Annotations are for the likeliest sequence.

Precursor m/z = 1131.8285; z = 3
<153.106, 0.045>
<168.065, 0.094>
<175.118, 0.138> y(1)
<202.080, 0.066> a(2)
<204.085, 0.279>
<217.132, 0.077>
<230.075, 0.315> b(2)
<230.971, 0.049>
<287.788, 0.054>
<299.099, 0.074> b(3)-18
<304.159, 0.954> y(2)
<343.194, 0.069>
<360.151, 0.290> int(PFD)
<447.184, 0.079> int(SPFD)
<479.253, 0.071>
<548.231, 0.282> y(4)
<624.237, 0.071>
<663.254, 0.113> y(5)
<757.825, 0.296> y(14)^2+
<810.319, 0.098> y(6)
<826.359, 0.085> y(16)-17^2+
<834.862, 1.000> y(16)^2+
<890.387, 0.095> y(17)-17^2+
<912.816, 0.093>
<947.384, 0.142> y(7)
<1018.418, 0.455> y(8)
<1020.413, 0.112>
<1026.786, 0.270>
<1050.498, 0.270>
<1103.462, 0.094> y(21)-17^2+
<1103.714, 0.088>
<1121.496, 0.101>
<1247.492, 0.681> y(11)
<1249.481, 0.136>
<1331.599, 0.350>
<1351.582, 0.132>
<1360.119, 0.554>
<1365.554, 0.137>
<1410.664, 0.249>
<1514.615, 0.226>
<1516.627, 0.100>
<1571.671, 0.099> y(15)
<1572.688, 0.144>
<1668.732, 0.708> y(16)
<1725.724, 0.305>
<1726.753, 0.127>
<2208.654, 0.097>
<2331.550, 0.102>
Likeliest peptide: DNSPFDGPGGNLAHAFQPGPGIGGDAHFDEDER
Probability: 90%
PTMs: none | Matched intensity: 58% | Protein match: Interstitial collagenase (MMP1, P03956) | Protein's organism: Homo sapiens

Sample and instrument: Organism of origin: Homo sapiens. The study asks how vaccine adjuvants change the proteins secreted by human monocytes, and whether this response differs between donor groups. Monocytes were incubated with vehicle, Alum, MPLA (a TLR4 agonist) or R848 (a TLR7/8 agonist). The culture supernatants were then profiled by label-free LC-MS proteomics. Supernatants were precipitated with trichloroacetic acid, reduced with DTT, alkylated with acrylamide and run on SDS-PAGE, then digested in-gel with trypsin. Peptides were separated by nano-UPLC on a C18 column and analysed by Q Exactive top-10 HCD; quantification used spectral counts. Protease: trypsin. MS/MS fragmentation: HCD.